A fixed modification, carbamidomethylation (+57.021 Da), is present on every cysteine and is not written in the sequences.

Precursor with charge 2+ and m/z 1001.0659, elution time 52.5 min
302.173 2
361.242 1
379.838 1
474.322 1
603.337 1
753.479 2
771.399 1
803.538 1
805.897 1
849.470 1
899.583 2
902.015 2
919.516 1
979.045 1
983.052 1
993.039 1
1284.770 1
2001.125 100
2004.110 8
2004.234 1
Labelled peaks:
361.242: y3 +TIK
474.322: y4 +L
899.583: y8
1284.770: y12
302.173: b3 +TVT
603.337: b6 +ITS
771.399: b8-NH3
919.516: b18-NH3^2
2001.125: p
First choice: TVTITSNAEGQPTKVLTIK 0.90
Modifications: none
Theoretical neutral mass: 2000.1154 Da
Mass error: +0.9 ppm
Intensity explained: 84%
Backbone bonds with an ion: 6 of 18
Source protein: DUF1573 domain-containing protein (SAMN05444388_101189, A0A1M5FZN7)
Organism: Flavobacterium johnsoniae
Stretches of unproven order: T1-T3, I4-S6, A8-Q11, P12-V15, T17-K19

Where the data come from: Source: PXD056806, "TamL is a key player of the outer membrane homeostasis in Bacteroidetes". The sample is from Flavobacterium johnsoniae. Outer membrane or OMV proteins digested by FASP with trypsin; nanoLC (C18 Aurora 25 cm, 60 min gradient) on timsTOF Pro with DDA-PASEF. Sample conditions: medium: CYE medium. The digest was prepared with trypsin. These spectra were measured on timsTOF Pro.